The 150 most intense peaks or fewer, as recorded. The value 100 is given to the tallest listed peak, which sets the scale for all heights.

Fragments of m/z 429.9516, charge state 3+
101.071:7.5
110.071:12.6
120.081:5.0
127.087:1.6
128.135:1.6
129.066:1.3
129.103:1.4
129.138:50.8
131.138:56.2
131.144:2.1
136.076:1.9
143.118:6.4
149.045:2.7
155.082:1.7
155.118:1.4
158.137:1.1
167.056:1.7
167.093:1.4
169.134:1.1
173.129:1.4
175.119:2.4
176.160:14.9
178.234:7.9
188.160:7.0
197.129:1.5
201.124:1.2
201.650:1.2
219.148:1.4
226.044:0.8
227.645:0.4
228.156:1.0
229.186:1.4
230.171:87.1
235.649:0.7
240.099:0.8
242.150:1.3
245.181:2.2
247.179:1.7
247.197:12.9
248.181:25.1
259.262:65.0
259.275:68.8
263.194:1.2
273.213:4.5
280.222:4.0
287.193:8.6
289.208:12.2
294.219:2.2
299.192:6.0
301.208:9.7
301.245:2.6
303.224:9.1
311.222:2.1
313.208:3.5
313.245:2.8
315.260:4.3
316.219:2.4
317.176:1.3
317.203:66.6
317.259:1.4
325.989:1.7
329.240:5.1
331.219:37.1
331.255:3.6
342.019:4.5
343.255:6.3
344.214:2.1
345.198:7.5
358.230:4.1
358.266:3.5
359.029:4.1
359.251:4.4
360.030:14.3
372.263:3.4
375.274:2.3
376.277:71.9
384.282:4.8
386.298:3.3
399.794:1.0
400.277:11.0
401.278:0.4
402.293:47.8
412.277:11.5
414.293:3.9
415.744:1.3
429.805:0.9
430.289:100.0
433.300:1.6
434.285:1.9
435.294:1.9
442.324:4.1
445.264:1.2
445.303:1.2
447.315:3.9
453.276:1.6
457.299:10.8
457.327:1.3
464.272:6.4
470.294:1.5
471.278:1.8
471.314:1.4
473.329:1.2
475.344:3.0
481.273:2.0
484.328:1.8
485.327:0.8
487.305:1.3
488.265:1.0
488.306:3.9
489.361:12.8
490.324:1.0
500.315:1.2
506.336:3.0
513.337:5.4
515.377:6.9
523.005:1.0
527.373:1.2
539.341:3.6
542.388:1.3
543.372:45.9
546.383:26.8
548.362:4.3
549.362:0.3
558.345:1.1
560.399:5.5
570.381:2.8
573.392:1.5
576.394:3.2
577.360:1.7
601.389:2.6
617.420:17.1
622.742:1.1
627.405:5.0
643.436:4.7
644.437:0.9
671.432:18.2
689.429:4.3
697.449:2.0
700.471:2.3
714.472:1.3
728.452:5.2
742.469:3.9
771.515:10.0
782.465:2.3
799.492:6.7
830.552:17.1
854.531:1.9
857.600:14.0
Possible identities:
- (tmt)-SIIQAGIK(tmt) - secure
Bond coverage: 6 of 7; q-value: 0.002; Precursor neutral mass: 1286.833 Da
Peaks accounted for: cleaved tag at 230.171; y1 at 376.277; b1 at 317.203; tag reporter at 131.138; tag reporter at 129.138; a2 at 402.293; b3 at 543.372; y3 at 546.383; b4 at 671.432; y4 at 617.420; y2 at 489.361; a1 at 289.208; b2-H2O at 412.277; imm(Q) at 101.071; a3 at 515.377; b6 at 799.492; y5-NH3 at 728.452; a4 at 643.436; y1-NH3 at 359.251; b5 at 742.469; y1-H2O at 358.266; b6-NH3 at 782.465; y2^2 at 245.181; tag reporter at 131.144; tag reporter at 128.135; internal-AGI at 242.150; a5 at 714.472; a4 M+1 at 644.437

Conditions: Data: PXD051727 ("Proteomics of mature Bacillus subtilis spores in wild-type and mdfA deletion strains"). The biological material was derived from Bacillus subtilis PY79. The sample: strain: PY79; material: mature spores; extract: high pH reversed-phase peptide fraction; fraction: 7. Proteins were digested with trypsin. The experiment used Orbitrap Fusion as its mass spectrometer.